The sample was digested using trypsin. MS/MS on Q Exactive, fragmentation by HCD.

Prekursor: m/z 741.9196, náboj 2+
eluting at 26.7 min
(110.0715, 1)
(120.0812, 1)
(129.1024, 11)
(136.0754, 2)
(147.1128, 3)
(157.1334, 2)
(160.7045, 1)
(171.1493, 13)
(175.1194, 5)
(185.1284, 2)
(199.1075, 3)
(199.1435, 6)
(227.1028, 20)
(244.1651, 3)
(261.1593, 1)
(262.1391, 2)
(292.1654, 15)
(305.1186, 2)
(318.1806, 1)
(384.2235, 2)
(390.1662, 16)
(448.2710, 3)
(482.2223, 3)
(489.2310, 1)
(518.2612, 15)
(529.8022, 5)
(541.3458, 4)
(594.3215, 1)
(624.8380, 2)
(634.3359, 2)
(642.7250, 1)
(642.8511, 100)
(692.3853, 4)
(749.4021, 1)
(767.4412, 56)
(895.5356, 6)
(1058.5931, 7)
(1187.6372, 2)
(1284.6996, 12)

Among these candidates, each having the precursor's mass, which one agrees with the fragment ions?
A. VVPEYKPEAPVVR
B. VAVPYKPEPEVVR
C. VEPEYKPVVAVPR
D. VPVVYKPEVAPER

Candidate A. Matched b and y ion counts: 14 for A, 2 for B, 3 for C and 4 for D.

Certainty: 0.99
Fragment annotation: {"Y immonium": 136.0754, "a2": 171.1493, "y1": 175.1194, "PE-CO internal": 199.1075, "b2": 199.1435, "PE internal": 227.1028, "YK internal": 292.1654, "y7++": 384.2235, "PEY internal": 390.1662, "y8++": 448.2710, "VPEY internal": 489.2310, "PEYK internal": 518.2612, "y9++": 529.8022, "y5": 541.3458, "y10++": 594.3215, "y11-NH3++": 634.3359, "y11++": 642.8511, "y12++": 692.3853, "y7": 767.4412, "y8": 895.5356, "y9": 1058.5931, "y10": 1187.6372, "y11": 1284.6996}